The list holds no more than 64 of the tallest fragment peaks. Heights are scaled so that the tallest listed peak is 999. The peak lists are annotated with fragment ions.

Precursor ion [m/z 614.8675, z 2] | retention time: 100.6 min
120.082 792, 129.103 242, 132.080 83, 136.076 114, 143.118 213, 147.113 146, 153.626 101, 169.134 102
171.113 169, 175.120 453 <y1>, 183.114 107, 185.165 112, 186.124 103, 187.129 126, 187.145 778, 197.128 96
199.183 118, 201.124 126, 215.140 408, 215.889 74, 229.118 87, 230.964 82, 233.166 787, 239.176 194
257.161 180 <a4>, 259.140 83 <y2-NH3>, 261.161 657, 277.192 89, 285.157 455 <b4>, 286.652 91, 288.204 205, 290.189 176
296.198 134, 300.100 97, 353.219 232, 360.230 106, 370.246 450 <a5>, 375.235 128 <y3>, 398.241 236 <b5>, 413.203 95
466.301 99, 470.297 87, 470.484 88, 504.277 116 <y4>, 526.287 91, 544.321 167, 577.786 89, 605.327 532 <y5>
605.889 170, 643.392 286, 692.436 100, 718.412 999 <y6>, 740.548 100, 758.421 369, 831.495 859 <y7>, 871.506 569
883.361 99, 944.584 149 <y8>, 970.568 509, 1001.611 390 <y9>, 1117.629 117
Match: GGIGLIITEVTR (0.99)
Formula: C54H97N15O17
Error: +1.4 ppm
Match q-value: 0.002
Measured neutral mass: 1227.720 Da

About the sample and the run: Sample conditions: organism: Clostridium kluyveri-dominated enrichment culture; material: cell pellet; medium: mineral medium. Proteins were proteolysed with trypsin. Acquisition: HCD on Q Exactive.